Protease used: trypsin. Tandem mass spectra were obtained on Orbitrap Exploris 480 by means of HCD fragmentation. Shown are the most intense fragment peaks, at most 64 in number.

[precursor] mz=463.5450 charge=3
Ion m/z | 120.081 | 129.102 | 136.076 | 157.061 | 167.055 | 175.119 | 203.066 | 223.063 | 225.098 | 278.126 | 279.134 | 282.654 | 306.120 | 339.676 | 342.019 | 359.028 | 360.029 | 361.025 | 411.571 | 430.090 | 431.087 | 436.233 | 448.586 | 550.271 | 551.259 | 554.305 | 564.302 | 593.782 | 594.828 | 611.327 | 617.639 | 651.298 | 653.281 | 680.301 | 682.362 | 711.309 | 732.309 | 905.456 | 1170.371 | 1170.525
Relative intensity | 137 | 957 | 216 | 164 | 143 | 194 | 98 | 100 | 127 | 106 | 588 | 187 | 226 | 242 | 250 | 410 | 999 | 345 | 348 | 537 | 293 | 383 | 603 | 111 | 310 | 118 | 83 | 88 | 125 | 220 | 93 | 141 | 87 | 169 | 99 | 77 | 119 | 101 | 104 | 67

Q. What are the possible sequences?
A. {"SDSHGPKEDGGFR": "99%"}

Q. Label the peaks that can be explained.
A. [(175.119, "y1"), (436.233, "y4"), (551.259, "y5"), (680.301, "y6"), (905.456, "y8"), (550.271, "y10²⁺"), (593.782, "y11²⁺"), (651.298, "y12²⁺"), (203.066, "b2"), (120.081, "F immonium")]